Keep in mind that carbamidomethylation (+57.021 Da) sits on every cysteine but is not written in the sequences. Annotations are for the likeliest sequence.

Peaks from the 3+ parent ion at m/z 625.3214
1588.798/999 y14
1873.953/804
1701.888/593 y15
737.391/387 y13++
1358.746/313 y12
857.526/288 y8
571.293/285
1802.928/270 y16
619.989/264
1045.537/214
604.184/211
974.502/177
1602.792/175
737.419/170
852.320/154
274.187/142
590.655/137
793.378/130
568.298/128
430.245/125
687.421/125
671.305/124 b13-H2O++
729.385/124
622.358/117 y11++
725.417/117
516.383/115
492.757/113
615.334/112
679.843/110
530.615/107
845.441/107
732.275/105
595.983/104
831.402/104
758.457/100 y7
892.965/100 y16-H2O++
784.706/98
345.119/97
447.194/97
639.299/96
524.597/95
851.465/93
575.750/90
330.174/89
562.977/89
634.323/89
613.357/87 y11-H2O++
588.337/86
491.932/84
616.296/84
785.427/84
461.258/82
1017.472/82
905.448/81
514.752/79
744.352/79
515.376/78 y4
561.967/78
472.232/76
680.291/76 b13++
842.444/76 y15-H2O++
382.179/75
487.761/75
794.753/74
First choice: ATLDN[+0.9840]DEEKVGADIVKR
Confidence in the match: highly likely
Other contenders: none close
Calculated monoisotopic mass: 1872.9429 Da
Precursor mass error: -0.3 ppm
Explained intensity: 36%
Bond coverage: 9 of 16
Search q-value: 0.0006
Protein match: Chaperonin 60 subunit beta 1, chloroplastic (CPN60B1, P21240)
Organism: Arabidopsis thaliana

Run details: Source organism: Arabidopsis thaliana. Sample conditions: material: seedlings; time: 10 days; extract: anti-GFP immunoprecipitation. The digest was prepared with trypsin. Which instrument and fragmentation? timsTOF Pro and CID.